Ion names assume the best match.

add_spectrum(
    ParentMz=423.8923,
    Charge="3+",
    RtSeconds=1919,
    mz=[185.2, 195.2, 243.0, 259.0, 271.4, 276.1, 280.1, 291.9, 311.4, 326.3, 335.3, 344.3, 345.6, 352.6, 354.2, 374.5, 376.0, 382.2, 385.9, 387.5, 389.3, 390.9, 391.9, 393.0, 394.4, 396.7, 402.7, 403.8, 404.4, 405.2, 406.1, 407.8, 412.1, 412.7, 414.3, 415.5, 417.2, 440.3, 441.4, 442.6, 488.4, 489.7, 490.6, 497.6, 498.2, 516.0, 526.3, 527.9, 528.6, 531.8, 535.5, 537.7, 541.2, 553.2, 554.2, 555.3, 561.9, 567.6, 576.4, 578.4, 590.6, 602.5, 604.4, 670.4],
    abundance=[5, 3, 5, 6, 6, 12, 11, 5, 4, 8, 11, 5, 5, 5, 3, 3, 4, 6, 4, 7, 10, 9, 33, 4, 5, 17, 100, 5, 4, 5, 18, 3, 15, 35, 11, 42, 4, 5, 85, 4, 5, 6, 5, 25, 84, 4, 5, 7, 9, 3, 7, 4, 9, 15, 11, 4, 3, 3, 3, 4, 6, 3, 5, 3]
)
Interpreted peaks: y5 at 541.2 | y6^2 +Q at 335.3 | y7^2 +L at 391.9 | y8^2 +V at 441.4 | b3 +M[+15.9949]QI at 389.3 | y2 or b2 at 276.1 | y6-18^2 or y9-18^3 at 326.3 | b9^2 or y9^2 at 497.6
Peptide: M[+15.9949]QIVLQGHATR - confident, 98%
Theoretical neutral mass: 1268.6659 Da
Precursor error: -8.5 ppm
Share of listed intensity explained: 25%
Cleavages seen: 4 of 10
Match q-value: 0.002
Protein's organism: Homo sapiens
Precursor neutral mass: 1268.655 Da
Residues whose order the peaks leave open: M1-I3, G7-R11

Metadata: organism=Homo sapiens. Digestion of the proteins employed trypsin. Spectra were acquired by CID fragmentation; the instrument was LTQ Orbitrap Velos. Low-resolution MS/MS; allow 0.5 m/z on fragment masses.